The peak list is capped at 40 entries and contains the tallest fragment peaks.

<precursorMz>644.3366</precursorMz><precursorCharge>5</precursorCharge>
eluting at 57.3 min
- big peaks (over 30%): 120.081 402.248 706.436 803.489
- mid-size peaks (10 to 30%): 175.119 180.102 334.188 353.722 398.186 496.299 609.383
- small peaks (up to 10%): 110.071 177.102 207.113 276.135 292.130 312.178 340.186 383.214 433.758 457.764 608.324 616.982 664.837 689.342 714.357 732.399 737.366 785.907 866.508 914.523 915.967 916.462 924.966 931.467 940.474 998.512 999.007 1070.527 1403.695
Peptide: LM(ox)HPIEPGDKRPVTSSSFSGFQPPLLAHR
Estimated confidence: 0.99
Next best: none
Modifications: oxidation on M2 | Molecular formula: C144H225N41O41S | Precursor mass error: -1.1 ppm | Bond coverage: 12 of 28 | Source protein: Differentially expressed in FDCP 6 homolog (DEF6, Q9H4E7)
Peaks accounted for: {"Imm-H": 110.071, "Imm-F": 120.081, "y1": 175.119, "internal FQ": 276.135, "internal FSG": 292.130, "y2": 312.178, "b3-CH4SO": 334.188, "internal PIE": 340.186, "y6^2": 353.722, "y3": 383.214, "b3": 398.186, "y7^2": 402.248, "y8-NH3^2": 457.764, "y4": 496.299, "b5": 608.324, "y5": 609.383, "b17^3": 616.982, "y6": 706.436, "b6": 737.366, "b14-NH3^2": 785.907, "y7": 803.489, "y8-NH3": 914.523, "b17-NH3^2": 916.462, "b17^2": 924.966, "b20^2": 1070.527}

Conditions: Sampled organism(s): Homo sapiens. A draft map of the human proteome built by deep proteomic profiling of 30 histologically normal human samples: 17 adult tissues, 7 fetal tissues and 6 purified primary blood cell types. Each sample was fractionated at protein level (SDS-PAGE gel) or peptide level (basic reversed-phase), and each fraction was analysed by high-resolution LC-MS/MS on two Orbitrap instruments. Sample conditions: clinical group: histologically normal; time: adult; material: natural killer cells; extract: SDS-PAGE gel protein fractionation; method: gel fractionation, LTQ Orbitrap Elite; fraction: 10. Digestion of the proteins employed trypsin. Spectra were acquired by HCD fragmentation.